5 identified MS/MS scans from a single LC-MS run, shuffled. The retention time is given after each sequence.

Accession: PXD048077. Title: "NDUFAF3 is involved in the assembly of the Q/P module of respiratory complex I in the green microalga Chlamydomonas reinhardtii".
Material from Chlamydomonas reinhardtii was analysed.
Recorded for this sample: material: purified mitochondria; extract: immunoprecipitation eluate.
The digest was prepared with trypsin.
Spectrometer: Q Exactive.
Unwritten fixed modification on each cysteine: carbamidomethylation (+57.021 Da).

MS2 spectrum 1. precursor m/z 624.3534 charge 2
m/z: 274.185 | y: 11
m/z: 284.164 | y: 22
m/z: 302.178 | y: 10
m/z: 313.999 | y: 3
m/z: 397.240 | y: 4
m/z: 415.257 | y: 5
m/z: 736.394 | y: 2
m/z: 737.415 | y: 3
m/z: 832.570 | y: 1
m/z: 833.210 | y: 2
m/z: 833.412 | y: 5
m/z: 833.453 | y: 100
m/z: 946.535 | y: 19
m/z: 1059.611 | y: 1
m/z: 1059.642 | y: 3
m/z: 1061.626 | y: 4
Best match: TSLLPIADYVR
Posterior probability: 99%
Peak annotations: y2 (274.185), y6 (736.394), y7 (833.453), y8 (946.535), y9 (1059.611), b4 (415.257), b3-18 (284.164), b4-18 (397.240)
Eluted at 65.5 min

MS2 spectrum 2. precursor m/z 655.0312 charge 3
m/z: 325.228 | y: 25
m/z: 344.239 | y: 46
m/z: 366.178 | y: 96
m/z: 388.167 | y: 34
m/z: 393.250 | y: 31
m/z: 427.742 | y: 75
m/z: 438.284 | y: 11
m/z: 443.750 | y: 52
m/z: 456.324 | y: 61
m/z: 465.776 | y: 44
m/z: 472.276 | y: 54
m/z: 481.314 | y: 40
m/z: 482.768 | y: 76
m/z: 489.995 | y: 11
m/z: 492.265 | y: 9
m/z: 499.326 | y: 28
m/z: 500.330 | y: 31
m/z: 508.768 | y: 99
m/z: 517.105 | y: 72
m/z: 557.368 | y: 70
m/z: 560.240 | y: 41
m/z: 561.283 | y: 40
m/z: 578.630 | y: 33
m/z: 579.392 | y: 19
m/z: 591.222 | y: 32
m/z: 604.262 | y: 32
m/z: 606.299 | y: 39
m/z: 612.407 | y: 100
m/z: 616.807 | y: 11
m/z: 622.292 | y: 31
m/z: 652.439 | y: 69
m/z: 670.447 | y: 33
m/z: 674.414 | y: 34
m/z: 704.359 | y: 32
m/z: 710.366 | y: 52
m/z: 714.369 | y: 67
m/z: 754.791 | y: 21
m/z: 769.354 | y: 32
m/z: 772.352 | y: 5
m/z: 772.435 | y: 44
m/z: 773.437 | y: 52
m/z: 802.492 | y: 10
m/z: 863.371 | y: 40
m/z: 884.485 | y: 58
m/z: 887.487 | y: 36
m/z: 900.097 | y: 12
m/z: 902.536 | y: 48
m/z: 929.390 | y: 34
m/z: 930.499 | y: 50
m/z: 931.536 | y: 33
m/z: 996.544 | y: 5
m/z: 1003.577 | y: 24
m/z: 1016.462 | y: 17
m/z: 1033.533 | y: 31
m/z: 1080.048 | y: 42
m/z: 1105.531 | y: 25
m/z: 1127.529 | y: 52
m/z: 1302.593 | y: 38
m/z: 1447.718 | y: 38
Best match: TKLLTLMEFNCLPVVGK
Posterior probability: 99%
Peak annotations: y5 (499.326), y6 (612.407), y7 (772.435), y8^2 (443.750), y9 (1033.533), y16^2 (931.536), b4 (456.324), b5 (557.368), b6 (670.447), b8^2 (465.776), y9-17^2 (508.768), b3-18 (325.228), b6-18 (652.439), b12-17 (1447.718), internal-NCL (388.167)
Eluted at 73.3 min

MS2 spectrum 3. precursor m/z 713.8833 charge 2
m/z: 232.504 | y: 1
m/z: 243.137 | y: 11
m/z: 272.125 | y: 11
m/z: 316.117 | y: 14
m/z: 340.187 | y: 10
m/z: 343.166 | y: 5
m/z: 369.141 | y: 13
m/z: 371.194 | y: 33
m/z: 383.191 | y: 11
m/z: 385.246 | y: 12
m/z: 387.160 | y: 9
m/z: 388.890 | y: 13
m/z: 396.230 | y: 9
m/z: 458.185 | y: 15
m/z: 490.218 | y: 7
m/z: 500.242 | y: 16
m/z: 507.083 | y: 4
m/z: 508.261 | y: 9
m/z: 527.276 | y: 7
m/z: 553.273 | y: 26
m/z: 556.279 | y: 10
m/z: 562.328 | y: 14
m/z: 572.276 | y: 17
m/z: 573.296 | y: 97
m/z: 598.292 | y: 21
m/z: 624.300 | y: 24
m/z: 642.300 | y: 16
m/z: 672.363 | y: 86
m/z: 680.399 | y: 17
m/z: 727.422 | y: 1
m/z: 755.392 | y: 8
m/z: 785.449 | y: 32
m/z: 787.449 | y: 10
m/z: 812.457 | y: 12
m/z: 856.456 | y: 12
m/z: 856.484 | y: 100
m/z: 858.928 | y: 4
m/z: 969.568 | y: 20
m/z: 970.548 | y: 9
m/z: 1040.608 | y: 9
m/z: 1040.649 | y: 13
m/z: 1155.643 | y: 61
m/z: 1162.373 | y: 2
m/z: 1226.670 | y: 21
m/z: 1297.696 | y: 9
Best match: EAADALALVTAEPR
Posterior probability: 99%
Peak annotations: y5 (573.296), y6 (672.363), y7 (785.449), y8 (856.484), y9 (969.568), y10 (1040.608), y11 (1155.643), y12 (1226.670), y13 (1297.696), b3 (272.125), b5 (458.185), b7 (642.300), b8 (755.392), b4-18 (369.141), b7-18 (624.300)
Eluted at 51.4 min

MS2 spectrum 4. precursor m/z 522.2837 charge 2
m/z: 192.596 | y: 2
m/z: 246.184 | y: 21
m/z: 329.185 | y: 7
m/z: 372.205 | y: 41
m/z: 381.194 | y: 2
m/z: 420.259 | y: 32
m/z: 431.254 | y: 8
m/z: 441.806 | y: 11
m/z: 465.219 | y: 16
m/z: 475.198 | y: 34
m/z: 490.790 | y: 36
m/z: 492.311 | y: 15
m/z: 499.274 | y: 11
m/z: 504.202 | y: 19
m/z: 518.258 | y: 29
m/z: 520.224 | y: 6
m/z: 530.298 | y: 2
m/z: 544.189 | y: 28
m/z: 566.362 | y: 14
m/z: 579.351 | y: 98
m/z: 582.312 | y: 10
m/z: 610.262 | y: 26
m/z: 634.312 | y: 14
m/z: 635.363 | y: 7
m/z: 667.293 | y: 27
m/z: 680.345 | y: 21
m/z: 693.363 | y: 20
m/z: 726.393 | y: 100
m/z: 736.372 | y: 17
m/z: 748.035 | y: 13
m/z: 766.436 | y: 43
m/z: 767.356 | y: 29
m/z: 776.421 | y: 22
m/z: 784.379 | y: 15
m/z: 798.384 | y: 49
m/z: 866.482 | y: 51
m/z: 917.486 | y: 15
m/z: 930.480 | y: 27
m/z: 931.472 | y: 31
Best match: LGFM[+15.9949]SVFVK
Posterior probability: 99%
Peak annotations: y2 (246.184), y4 (492.311), y5 (579.351), y6 (726.393), y8 (930.480), b4 (465.219), b7 (798.384), y8-64 (866.482)
Eluted at 54.7 min

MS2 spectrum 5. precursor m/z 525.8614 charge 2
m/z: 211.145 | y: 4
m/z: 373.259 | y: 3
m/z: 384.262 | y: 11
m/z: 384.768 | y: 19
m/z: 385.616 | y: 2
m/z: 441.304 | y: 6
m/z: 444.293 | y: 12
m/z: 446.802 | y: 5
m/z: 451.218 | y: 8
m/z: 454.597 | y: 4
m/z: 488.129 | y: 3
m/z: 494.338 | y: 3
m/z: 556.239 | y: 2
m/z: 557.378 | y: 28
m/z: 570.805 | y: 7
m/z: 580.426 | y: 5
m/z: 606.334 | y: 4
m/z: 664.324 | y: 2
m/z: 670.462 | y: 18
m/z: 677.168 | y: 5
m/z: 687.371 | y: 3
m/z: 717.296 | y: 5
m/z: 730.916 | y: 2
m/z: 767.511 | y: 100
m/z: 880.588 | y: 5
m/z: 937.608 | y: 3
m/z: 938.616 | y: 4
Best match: LGLPLLAVVR
Posterior probability: 90%
Peak annotations: y3 (373.259), y4 (444.293), y5 (557.378), y6 (670.462), y7 (767.511), y7^2 (384.262), y8 (880.588), y9 (937.608), b5 (494.338), internal-LP (211.145)
Eluted at 74.3 min